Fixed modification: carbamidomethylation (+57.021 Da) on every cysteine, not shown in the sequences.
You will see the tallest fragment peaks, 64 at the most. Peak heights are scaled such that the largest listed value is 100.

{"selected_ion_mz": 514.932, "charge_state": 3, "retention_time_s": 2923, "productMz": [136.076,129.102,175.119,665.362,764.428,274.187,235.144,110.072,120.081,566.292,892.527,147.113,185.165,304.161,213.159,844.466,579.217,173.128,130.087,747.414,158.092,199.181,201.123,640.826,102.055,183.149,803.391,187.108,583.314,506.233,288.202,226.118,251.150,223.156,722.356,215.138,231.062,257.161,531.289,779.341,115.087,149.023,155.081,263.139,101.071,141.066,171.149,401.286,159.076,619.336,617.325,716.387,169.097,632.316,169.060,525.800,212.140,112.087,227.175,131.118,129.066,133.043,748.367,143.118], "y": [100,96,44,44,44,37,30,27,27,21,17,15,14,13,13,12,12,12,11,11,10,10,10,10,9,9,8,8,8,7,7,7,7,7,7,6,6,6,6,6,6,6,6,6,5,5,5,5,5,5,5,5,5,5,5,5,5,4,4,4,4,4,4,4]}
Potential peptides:
1. VYDDGTKVVYEVR 99%
Molecular formula: C69H107N17O23
Calculated mass: 1541.7726 Da
Matched intensity: 48%
Stretches of unproven order: G5-T6, Y10-E11
Fragment ions: 102.055 is imm(E) | 112.087 is imm(R-NH3) | 136.076 is imm(Y) | 141.066 is internal-GT-H2O | 158.092 is y(1)-NH3+ | 159.076 is internal-GT | 175.119 is y(1)+ | 231.062 is internal-DD | 235.144 is a(2)+ | 257.161 is y(2)-NH3+ | 263.139 is b(2)+ | 274.187 is y(2)+ | 525.800 is y(9)++ | 566.292 is y(4)+ | 583.314 is y(10)++ | 632.316 is y(11)-NH3++ | 640.826 is y(11)++ | 665.362 is y(5)+ | 722.356 is y(12)++ | 764.428 is y(6)+ | 892.527 is y(7)+

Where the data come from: Organism(s): Homo sapiens. Sample conditions: material: primary fibroblasts; treatment: interleukin 1-beta; extract: cytoplasmic fraction; method: Q Exactive, data-dependent, label-free. Fragmentation used: HCD.